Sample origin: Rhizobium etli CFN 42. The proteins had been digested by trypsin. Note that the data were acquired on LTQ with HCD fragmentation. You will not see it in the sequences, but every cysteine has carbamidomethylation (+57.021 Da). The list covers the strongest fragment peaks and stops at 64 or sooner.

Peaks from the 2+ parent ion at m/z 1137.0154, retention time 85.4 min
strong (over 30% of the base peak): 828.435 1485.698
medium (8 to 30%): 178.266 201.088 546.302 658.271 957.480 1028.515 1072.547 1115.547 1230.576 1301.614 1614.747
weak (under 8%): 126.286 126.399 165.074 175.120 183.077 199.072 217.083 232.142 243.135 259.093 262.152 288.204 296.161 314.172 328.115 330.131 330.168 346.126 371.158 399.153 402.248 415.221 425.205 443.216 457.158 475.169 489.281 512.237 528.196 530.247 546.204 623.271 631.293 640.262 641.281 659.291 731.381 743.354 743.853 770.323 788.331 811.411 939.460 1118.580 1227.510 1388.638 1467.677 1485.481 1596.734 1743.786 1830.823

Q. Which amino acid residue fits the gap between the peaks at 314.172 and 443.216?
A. The peaks are 129.044 apart, matching glutamate (E) with residue mass 129.043.

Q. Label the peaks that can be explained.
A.
  828.44 y_9
  1485.70 y_16
  1115.55 y_12
  1230.58 y_13
  957.48 y_10
  546.30 y_6
  1614.75 y_17
  1301.61 y_14
  201.09 b_2
  1028.52 y_11
  243.14 internal LE
  346.13 internal ESE
  1467.68 y_16-H2O
  296.16 b_3-H2O
  788.33 b_7
  314.17 b_3
  443.22 b_4
  512.24 b_5-H2O
  1388.64 y_15
  659.29 b_6
  371.16 internal PSAD
  641.28 b_6-H2O
  770.32 b_7-H2O
  1830.82 y_19
  425.21 b_4-H2O
  743.85 y_16++ isotope
  232.14 y_2
  328.12 internal ESE-H2O
  530.25 b_5
  217.08 internal ES
  402.25 y_4
  743.35 y_16++
  1743.79 y_18
  731.38 y_8
  259.09 internal EE
  330.17 internal LES
  175.12 y_1
  475.17 internal ESEE
  199.07 internal ES-H2O
  183.08 b_2-H2O
  811.41 y_9-NH3
  415.22 a_4
  489.28 y_5
  631.29 a_6
  1596.73 y_17-H2O
  939.46 y_10-H2O
  1227.51 b_12-H2O

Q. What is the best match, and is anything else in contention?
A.
  EALESEEPSADSAEPGQGSGLGR, 0.99

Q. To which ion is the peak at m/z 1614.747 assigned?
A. m/z 1614.747 is labelled y_17, which refers to the last 17 residues (EPSADSAEPGQGSGLGR), charge 1+.

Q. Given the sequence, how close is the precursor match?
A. Error in ppm: +3.1 (calculated m/z 1137.0118).

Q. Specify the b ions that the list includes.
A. b2, b3, b4, b5, b6 and b7.

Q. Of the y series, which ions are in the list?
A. y1, y2, y4, y5, y6, y8, y9, y10, y11, y12, y13, y14, y15, y16, y17, y18 and y19.